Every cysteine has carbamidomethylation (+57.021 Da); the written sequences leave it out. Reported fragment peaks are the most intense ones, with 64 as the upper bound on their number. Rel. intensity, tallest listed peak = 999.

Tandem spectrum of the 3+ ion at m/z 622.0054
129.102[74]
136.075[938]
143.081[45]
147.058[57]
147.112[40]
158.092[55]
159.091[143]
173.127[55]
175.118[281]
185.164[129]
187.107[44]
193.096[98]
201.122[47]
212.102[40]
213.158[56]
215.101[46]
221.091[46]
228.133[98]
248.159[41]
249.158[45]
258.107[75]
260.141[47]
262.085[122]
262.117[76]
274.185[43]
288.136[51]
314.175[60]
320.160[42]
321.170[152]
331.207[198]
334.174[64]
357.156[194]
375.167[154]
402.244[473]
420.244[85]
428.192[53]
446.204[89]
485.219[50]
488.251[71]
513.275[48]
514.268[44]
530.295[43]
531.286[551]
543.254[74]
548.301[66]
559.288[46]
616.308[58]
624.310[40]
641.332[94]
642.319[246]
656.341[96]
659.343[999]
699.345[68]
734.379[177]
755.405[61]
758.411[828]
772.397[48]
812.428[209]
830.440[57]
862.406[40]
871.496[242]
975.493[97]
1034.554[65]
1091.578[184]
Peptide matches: none found
Observed mass: 1862.994 Da

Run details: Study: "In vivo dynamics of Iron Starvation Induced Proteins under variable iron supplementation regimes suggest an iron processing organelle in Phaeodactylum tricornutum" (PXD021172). Species of origin: Phaeodactylum tricornutum. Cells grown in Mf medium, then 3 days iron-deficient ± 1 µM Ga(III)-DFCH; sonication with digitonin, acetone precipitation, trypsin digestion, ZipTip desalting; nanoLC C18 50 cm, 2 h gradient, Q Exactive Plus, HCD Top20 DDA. The sample: material: cells. The digesting enzyme was trypsin. Measured on Q Exactive Plus.